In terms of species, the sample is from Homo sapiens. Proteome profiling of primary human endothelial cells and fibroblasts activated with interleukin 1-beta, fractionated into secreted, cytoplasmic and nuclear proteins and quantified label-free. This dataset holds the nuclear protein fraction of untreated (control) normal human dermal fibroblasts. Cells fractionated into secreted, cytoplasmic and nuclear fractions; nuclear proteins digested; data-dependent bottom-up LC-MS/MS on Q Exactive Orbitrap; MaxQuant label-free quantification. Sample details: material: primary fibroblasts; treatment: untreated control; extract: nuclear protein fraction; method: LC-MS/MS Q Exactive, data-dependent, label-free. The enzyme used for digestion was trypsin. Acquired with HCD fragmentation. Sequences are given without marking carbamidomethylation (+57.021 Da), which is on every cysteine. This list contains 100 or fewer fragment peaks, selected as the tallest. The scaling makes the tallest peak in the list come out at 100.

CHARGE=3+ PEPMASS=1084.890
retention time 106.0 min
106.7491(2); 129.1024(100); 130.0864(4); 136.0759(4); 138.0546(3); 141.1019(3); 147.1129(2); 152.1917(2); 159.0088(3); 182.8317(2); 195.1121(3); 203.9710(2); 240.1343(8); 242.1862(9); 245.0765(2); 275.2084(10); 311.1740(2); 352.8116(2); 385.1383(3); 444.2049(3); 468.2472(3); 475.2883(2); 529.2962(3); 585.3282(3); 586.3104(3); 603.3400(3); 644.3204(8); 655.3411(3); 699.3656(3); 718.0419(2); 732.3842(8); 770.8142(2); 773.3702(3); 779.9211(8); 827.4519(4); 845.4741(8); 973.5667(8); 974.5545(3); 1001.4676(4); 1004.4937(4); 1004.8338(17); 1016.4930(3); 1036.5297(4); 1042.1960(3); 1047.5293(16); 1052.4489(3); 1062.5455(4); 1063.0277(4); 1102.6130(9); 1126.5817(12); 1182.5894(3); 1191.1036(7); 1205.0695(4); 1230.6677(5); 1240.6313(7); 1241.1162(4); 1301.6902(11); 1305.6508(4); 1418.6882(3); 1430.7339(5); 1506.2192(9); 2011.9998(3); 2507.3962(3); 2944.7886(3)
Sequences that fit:
1. LKGTEDEVEKYSESVKEAQEKLEQAEKK (secure, 99%)
Modifications: none
Elemental formula: C139H230N36O53
Explained intensity: 69%
Bonds covered: 19 of 27
Residues whose order the peaks leave open: L1-K2, G3-E5, Y11-V15, A25-E26
Interpreted peaks: y1 (147.1129), y2 (275.2084), y4 (475.2883), y5 (603.3400), y6 (732.3842), y7 (845.4741), y8 (973.5667), y9 (1102.6130), y10 (1230.6677), y11 (1301.6902), y12 (1430.7339), y13²⁺ (779.9211), y18²⁺ (1062.5455), y19²⁺ (1126.5817), y20²⁺ (1191.1036), y21²⁺ (1240.6313), y26²⁺ (1506.2192), y26³⁺ (1004.4937), b2 (242.1862), b5 (529.2962), b6 (644.3204), b7 (773.3702), b9 (1001.4676), y1-H2O (129.1024), y1-NH3 (130.0864), y5-H2O (585.3282), y5-NH3 (586.3104), y7-H2O (827.4519), y20-NH3²⁺ (1182.5894), y24-NH3²⁺ (1418.6882), b3-H2O²⁺ (141.1019), internal ED (245.0765), imm(Y) (136.0759)